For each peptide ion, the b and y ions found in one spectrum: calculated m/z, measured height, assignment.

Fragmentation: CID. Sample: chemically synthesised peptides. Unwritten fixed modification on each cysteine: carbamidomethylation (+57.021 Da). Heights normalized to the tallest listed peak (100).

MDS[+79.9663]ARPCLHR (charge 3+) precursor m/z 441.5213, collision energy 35
175.119 / 5 y1 | 247.075 / 15 b2 | 312.178 / 3 y2 | 321.109 / 18 b5++ | 341.676 / 18 y5++ |
369.636 / 2 b6++ | 414.073 / 9 b3 | 419.727 / 18 y6++ | 425.262 / 35 y3 | 455.245 / 31 y7++ |
506.193 / 3 b8++ | 538.745 / 61 y8++ | 574.722 / 7 b9++ | 596.258 / 100 y9++ | 641.211 / 4 b5 |
682.345 / 18 y5

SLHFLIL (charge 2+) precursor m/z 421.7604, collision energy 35
132.102 / 21 y1 | 245.186 / 11 y2 | 321.702 / 1 y5++ | 338.182 / 1 b3 | 356.213 / 17 b6++ |
378.244 / 1 y6++ | 598.335 / 17 b5 | 711.419 / 100 b6

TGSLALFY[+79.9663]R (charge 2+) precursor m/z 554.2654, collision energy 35
175.119 / 14 y1 | 246.108 / 13 b3 | 339.654 / 3 y4++ | 359.193 / 22 b4 | 375.173 / 2 y5++ |
418.149 / 24 y2 | 430.230 / 23 b5 | 431.715 / 19 y6++ | 475.231 / 22 y7++ | 503.742 / 27 y8++ |
543.314 / 31 b6 | 565.217 / 68 y3 | 678.301 / 100 y4 | 690.382 / 8 b7 | 749.338 / 82 y5 |
862.422 / 17 y6 | 933.412 / 15 b8 | 949.454 / 6 y7 | 1006.476 / 2 y8

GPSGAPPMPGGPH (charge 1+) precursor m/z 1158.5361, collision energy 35
464.225 / 28 y5 | 564.278 / 2 b7 | 595.266 / 6 y6 | 692.318 / 7 y7 | 695.318 / 14 b8 |
789.371 / 100 y8 | 792.371 / 1 b9 | 849.392 / 7 b10 | 860.408 / 5 y9 | 906.414 / 11 b11 |
917.430 / 22 y10 | 1003.467 / 3 b12 | 1004.462 / 26 y11 | 1101.515 / 6 y12